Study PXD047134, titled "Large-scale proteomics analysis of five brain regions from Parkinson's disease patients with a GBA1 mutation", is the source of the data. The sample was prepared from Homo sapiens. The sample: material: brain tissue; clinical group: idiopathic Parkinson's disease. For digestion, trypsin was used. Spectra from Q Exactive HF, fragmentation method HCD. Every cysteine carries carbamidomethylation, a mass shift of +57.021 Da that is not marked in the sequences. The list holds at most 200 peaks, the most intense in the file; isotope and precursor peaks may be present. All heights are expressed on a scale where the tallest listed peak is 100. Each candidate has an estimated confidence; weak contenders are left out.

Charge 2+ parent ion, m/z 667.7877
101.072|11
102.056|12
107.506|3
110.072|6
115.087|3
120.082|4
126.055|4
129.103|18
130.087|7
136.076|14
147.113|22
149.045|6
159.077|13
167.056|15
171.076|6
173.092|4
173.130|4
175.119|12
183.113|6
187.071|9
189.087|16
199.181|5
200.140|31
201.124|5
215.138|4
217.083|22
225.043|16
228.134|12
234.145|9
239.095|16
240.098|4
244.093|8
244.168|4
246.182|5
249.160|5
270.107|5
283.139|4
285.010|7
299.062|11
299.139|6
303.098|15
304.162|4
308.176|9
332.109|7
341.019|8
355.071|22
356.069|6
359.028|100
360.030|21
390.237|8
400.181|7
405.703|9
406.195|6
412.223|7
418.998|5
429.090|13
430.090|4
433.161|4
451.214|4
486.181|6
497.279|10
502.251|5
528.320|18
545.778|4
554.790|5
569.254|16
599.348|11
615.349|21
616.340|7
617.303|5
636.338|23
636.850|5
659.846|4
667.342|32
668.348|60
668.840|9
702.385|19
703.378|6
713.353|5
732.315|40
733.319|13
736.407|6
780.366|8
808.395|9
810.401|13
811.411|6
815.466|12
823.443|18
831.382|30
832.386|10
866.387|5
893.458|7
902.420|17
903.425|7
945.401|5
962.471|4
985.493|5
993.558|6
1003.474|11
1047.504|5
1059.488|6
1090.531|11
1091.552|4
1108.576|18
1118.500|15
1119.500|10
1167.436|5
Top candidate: SEDTAVYYCAR
Estimated confidence: 99%
Elemental formula: C56H83N15O21S
Calculated mass: 1333.5609 Da
Error: -0.0 ppm
Intensity explained: 22%
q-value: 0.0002
Residues whose order the peaks leave open: S1-E2, C9-A10
Assigned peaks:
* 102.056 = E immonium
* 136.076 = Y immonium
* 175.119 = y_1
* 189.087 = a_2
* 217.083 = b_2
* 332.109 = b_3
* 406.195 = y_3
* 433.161 = b_4
* 486.181 = b_5-H2O
* 569.254 = y_4
* 732.315 = y_5
* 733.319 = y_5 isotope
* 831.382 = y_6
* 832.386 = y_6 isotope
* 902.420 = y_7
* 903.425 = y_7 isotope
* 1003.474 = y_8
* 1118.500 = y_9
* 1119.500 = y_9 isotope
Further peaks fit a co-eluting peptide: NLDGISHAPNAVK, charge 2, m/z 668.36; its peaks: y_1 147.113, b_2 228.134, y_2 246.182, b_4 400.181, y_7 736.407, b_8 808.395, y_8 823.443, y_10 993.558, b_11 1090.531, y_11 1108.576